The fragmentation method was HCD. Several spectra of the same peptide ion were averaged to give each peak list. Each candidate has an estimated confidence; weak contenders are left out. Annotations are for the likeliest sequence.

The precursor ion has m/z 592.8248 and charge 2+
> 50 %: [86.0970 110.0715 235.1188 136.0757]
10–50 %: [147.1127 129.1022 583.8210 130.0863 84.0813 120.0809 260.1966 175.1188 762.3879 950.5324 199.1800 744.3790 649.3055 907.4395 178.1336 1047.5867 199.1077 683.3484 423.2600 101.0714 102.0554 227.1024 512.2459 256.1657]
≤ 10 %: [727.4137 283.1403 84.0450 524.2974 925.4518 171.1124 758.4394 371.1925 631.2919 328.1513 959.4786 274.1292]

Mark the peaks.
y1	147.11
y2	260.20
y3	423.26
y9	950.53
y10	1047.59
y10++	524.30
b2	235.12
b7	649.31
b8	762.39
b9	925.45
y1-H2O	129.10
y1-NH3	130.09
b3-H2O	274.13
b7-H2O	631.29
b8-H2O	744.38
b9-H2O	907.44
precursor-H2O++	583.82
internal AAI	256.17
internal PGQ	283.14
internal PGQSAA	512.25
Imm-Q-NH3	84.05
Imm-K-NH3	84.08
Imm-L/I	86.10
Imm-Q	101.07
Imm-H	110.07
Imm-Y	136.08

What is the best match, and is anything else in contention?
1. HPGQSAAIYLK (0.99)

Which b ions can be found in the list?
b2, b7, b8 and b9.

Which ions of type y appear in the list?
y1, y2, y3, y9 and y10.

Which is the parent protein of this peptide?
Phenylalanine--tRNA ligase beta subunit (pheT, P07395), residues 645 to 655.

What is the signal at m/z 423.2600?
The ion y3 accounts for m/z 423.2600: the last 3 residues (YLK), charge 1+.